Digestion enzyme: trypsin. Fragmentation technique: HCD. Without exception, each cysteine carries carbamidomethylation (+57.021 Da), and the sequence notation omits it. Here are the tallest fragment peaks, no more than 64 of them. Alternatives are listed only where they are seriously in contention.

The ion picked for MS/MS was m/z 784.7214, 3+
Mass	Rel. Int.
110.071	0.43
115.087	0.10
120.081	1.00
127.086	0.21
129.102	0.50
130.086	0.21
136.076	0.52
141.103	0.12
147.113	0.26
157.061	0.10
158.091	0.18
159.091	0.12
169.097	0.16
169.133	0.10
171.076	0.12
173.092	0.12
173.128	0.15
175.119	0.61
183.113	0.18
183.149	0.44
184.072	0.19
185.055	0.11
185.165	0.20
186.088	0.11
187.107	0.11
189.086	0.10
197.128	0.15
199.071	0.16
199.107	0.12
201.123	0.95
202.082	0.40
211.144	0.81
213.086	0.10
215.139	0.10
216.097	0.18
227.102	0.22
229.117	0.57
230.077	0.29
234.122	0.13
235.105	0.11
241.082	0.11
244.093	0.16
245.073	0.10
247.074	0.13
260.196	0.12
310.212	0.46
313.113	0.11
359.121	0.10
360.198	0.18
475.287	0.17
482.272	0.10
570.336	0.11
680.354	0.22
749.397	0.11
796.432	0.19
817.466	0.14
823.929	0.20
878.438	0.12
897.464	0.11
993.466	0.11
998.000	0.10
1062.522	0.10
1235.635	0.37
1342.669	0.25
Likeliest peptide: VEESNFSTVPLRDEFLENAR
Reliability: confident
PTMs: none
Matched intensity: 37%
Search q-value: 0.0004
Measured neutral mass: 2351.142 Da
Order not fixed by the main ion series: V1-E2, S4-N5, S7-V9, P10-R12, F15-E17, N18-A19
Explained peaks:
175.119 y_1
360.198 y_3
749.397 y_6
878.438 y_7
823.929 y_14^2+
897.464 y_15^2+
998.000 y_17^2+
1062.522 y_18^2+
229.117 b_2
993.466 b_9
680.354 b_12^2+
158.091 y_1-17
1342.669 b_12-17
201.123 a_2
310.212 internal-VPL
482.272 internal-PLRD
120.081 Imm-F